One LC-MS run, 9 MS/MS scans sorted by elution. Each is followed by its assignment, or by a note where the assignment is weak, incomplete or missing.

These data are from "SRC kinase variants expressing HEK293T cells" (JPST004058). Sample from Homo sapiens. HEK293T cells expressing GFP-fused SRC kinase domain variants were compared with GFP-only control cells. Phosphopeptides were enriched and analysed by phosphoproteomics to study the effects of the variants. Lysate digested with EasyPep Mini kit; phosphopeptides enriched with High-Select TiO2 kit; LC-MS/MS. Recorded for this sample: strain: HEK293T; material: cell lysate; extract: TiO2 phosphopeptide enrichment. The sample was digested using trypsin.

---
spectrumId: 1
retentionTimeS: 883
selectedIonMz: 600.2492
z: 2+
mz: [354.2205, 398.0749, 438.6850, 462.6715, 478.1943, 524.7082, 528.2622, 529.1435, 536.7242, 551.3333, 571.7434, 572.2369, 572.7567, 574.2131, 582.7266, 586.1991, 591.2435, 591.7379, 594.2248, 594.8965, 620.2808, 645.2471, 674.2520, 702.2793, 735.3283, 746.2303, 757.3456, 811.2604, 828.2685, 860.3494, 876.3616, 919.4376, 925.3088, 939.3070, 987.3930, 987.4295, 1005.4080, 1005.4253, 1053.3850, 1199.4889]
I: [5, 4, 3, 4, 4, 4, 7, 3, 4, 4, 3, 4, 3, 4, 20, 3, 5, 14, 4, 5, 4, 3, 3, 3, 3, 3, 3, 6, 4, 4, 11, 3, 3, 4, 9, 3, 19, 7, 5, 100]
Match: GHEFY[Phospho]NPQK (confident)
What each peak is:
438.6850 → y6++
571.7434 → y8++
591.2435 → p-H2O++
591.7379 → p-NH3++
828.2685 → b6
876.3616 → y6
925.3088 → b7
987.3930 → y7-H2O
1005.4080 → y7
1053.3850 → b8
1199.4889 → p

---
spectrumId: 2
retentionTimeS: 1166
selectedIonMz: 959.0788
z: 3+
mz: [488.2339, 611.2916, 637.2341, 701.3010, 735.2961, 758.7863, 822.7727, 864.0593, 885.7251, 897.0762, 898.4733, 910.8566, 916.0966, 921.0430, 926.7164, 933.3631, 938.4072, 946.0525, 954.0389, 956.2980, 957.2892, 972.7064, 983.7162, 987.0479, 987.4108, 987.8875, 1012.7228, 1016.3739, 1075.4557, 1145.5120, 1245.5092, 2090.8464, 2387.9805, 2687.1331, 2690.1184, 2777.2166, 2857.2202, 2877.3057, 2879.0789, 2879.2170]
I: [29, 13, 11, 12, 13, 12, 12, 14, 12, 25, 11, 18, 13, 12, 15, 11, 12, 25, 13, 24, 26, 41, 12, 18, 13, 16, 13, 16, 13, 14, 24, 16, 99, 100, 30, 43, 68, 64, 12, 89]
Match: TSPTTPEASATNS[Phospho]PC[Carbamidomethyl]TSKPAT[Phospho]PAPSEK (doubtful); or TSPTTPEASATNSPC[Carbamidomethyl]TS[Phospho]KPAT[Phospho]PAPSEK (doubtful); or TSPTTPEASATNS[Phospho]PC[Carbamidomethyl]TS[Phospho]KPATPAPSEK (doubtful)
What each peak is (first sequence):
488.2339 → b5
611.2916 → y6-NH3
1075.4557 → b21-H3PO4++
1145.5120 → y22-H3PO4++
2090.8464 → y19
2387.9805 → y22
2687.1331 → y25

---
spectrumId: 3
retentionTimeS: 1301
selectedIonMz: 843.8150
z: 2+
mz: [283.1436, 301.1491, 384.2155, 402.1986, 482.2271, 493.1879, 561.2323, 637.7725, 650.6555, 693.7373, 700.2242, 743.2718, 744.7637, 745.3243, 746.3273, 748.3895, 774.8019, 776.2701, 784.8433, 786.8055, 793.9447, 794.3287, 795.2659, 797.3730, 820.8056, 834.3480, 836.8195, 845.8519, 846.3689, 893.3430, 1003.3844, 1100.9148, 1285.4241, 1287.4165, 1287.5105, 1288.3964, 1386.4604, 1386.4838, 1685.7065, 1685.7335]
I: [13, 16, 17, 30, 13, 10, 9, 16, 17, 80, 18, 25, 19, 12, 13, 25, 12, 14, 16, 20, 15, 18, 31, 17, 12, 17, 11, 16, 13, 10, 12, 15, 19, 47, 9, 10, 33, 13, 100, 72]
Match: NSVTPDMM[Oxidation]EEM[Oxidation]Y[Phospho]K (leaning); or NSVTPDM[Oxidation]MEEM[Oxidation]Y[Phospho]K (doubtful)
What each peak is (first sequence):
283.1436 → b3-H2O
301.1491 → b3
402.1986 → b4
482.2271 → b5-NH3
693.7373 → y10++
743.2718 → y11++
745.3243 → b7
795.2659 → y5
1003.3844 → b9-H2O
1285.4241 → y9
1386.4604 → y10

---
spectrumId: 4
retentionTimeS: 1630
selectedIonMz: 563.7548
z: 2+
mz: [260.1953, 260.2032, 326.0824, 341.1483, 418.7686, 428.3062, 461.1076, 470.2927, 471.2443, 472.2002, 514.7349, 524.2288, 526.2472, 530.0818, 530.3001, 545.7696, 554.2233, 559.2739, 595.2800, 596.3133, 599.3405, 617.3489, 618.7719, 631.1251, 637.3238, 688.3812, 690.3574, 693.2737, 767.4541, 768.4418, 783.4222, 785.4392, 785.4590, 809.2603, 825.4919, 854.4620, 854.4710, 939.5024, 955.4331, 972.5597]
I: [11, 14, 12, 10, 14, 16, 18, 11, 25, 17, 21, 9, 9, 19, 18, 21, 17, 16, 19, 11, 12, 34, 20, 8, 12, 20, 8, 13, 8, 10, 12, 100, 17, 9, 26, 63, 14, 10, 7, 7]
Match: SSS[Phospho]PAELDLK (leaning); or SS[Phospho]SPAELDLK (doubtful); or S[Phospho]SSPAELDLK (doubtful)
What each peak is (first sequence):
260.1953 → y2
341.1483 → b4-H3PO4
470.2927 → y4-H2O
471.2443 → y9-H3PO4++
526.2472 → int. PAELD
599.3405 → y5-H2O
617.3489 → y5
688.3812 → y6
785.4392 → y7
854.4620 → y8-H3PO4

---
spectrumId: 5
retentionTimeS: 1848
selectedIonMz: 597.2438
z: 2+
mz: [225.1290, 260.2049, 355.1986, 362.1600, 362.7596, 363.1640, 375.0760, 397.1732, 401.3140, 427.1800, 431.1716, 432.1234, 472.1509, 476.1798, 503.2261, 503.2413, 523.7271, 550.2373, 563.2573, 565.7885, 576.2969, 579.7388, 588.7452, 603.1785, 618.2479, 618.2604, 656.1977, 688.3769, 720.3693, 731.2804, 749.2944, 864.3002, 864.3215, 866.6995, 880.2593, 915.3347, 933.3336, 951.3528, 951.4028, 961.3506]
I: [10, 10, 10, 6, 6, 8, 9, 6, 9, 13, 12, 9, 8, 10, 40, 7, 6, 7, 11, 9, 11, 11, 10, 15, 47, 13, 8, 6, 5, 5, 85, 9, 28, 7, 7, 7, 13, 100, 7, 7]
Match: ELSDMDY[Phospho]LK (confident)
What each peak is:
427.1800 → b4-H2O
472.1509 → int. DY[Phospho]L
476.1798 → y7++
503.2261 → y3
618.2479 → y4
731.2804 → y5-H2O
749.2944 → y5
864.3215 → y6
933.3336 → y7-H2O
951.3528 → y7

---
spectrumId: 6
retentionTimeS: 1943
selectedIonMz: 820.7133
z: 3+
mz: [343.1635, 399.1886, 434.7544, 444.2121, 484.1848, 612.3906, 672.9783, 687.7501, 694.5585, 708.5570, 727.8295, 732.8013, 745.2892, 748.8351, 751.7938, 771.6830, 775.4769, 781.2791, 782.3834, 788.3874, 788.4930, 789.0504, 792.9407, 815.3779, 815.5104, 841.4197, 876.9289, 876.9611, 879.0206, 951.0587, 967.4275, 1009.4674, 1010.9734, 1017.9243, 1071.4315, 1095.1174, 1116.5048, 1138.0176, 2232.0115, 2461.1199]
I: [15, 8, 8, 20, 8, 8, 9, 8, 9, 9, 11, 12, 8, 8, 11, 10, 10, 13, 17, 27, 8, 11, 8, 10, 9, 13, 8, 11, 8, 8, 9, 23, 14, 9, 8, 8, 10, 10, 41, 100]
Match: LDNTPAS[Phospho]PPRS[Phospho]PAEPNDIPIAK (tentative)
What each peak is:
343.1635 → b3
444.2121 → b4
732.8013 → b13++
841.4197 → y15++
1116.5048 → y20++
2232.0115 → y20

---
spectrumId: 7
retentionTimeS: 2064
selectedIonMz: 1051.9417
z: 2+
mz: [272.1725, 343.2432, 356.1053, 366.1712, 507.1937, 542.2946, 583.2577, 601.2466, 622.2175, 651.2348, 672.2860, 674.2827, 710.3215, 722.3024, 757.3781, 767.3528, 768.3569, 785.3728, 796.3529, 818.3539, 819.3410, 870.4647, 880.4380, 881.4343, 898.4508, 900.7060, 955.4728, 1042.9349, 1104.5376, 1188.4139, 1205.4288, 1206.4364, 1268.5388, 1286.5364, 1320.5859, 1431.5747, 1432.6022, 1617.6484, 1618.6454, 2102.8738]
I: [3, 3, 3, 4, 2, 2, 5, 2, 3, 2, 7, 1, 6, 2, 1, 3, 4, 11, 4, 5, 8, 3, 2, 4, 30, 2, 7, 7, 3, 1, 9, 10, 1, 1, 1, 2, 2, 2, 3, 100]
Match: LDQEDALLGSY[Phospho]PVDDGC[Carbamidomethyl]R (fairly confident)
What each peak is:
507.1937 → y4
601.2466 → b5
622.2175 → y5
651.2348 → y11-NH3++
672.2860 → b6
767.3528 → b7-H2O
785.3728 → b7
818.3539 → y7
880.4380 → b8-H2O
881.4343 → b8-NH3
898.4508 → b8
955.4728 → b9
1042.9349 → p-H2O++
1188.4139 → y10-NH3
1205.4288 → y10
1206.4364 → y10 isotope
1431.5747 → y12
1617.6484 → y14
1618.6454 → y14 isotope
2102.8738 → p

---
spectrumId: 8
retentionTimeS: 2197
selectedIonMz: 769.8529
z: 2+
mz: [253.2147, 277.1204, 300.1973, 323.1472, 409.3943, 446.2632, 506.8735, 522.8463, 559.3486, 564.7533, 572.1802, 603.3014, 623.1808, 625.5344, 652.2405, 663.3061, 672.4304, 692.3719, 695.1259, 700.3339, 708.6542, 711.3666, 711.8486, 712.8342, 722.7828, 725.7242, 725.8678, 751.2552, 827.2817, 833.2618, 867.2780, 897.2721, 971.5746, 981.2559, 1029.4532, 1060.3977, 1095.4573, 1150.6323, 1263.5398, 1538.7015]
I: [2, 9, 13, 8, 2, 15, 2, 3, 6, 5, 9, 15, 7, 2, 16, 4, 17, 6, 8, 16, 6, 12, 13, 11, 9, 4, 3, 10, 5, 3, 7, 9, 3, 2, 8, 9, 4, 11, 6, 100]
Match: GKDY[Phospho]YC[Carbamidomethyl]ILGIEK (leaning); or GKDYY[Phospho]C[Carbamidomethyl]ILGIEK (doubtful)
What each peak is (first sequence):
446.2632 → y4
559.3486 → y5
672.4304 → y6
867.2780 → b6
1263.5398 → b10
1538.7015 → p

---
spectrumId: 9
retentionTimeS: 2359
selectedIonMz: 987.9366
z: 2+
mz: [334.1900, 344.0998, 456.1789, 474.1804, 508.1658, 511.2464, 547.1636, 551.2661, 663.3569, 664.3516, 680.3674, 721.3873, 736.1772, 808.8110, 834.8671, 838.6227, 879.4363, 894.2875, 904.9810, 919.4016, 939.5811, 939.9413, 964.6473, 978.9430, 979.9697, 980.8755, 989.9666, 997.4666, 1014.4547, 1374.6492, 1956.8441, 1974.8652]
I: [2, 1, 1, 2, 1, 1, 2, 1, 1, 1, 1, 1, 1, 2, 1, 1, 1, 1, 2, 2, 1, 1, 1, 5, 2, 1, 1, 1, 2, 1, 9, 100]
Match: HPVSLEQY[Phospho]LMEGSYNK (leaning); or HPVSLEQYLMEGS[Phospho]YNK (doubtful)
What each peak is (first sequence):
334.1900 → b3
511.2464 → y4
663.3569 → b6
919.4016 → y15++
978.9430 → p-H2O++
1974.8652 → p